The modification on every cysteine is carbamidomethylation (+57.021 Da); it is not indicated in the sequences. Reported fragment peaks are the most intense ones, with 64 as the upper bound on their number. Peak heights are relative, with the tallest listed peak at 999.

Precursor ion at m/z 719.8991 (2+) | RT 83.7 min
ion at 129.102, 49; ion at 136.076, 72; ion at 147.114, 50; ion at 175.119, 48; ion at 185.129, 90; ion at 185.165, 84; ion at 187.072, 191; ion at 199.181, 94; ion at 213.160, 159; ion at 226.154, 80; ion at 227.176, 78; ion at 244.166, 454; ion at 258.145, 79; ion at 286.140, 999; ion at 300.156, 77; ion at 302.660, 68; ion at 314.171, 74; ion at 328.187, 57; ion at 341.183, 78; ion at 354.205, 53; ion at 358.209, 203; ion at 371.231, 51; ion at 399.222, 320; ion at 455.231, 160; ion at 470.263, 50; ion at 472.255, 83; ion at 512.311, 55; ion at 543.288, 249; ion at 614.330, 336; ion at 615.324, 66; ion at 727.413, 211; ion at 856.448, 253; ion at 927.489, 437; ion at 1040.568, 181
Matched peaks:
- y1, 147.114
- y2, 244.166
- y3, 358.209
- y4, 472.255
- y5, 543.288
- y6, 614.330
- y7, 727.413
- y8, 856.448
- y9, 927.489
- y10, 1040.568
- b2, 187.072
- b3, 286.140
- b4, 399.222
- b5, 512.311
- y1-H2O, 129.102
- y2-H2O, 226.154
- y3-NH3, 341.183
- y4-NH3, 455.231
- a3, 258.145
- a4, 371.231
- LA internal, 185.129
- VL-CO internal, 185.165
- LL-CO internal, 199.181
- VL internal, 213.160
- LL internal, 227.176
- LAE internal, 314.171
- DVL internal, 328.187
Top candidate: ADVLLAEIAANNPK [0.99]
Mods: none
Formula: C63H107N17O21
Intensity explained: 92%
Bond coverage: 12 of 13
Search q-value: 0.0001
Precursor neutral mass: 1437.784 Da
Residues whose order the peaks leave open: A1-D2

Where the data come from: The analysed material came from Microbacterium sp. LEw-1055. The proteins were cleaved with trypsin. Spectrometer: Q Exactive HF.